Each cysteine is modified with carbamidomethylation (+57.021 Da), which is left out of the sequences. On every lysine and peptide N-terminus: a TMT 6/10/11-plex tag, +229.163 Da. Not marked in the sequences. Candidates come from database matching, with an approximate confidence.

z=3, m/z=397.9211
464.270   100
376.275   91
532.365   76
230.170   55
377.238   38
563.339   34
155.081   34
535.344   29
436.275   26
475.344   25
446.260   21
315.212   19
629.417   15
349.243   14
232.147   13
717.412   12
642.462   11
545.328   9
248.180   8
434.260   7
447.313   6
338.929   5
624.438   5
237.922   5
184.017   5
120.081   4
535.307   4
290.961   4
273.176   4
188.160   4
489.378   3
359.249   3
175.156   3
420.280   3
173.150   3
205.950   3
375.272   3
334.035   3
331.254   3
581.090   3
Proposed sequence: FSVPGVK [99%]
Modifications: only the fixed ones
Formula: C51[13C]8H96N10[15N]2O13
Calculated monoisotopic mass: 1190.7429 Da
Precursor error: -1.2 ppm
Intensity explained: 85%
Bond coverage: 6 of 6
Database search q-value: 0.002
Protein: AHNAK nucleoprotein (Ahnak, E9Q616)
Species: Mus musculus
Observed mass: 1190.741 Da
Residues the ladder does not order: none
Peak identities: b2 464.27 | y1 376.28 | y3 532.37 | whole tag 230.17 | b1 377.24 | b3 563.34 | int PG 155.08 | a3 535.34 | a2 436.28 | y2 475.34 | b2-H2O 446.26 | y4^2 315.21 | y4 629.42 | a1 349.24 | b5 717.41 | b3-H2O 545.33 | immonium F 120.08 | y1-NH3 359.25

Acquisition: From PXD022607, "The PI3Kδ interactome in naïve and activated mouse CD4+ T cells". Species sampled: Mus musculus. Cleavage enzyme: trypsin. Fragmentation was carried out by HCD, with Q Exactive Plus as the instrument.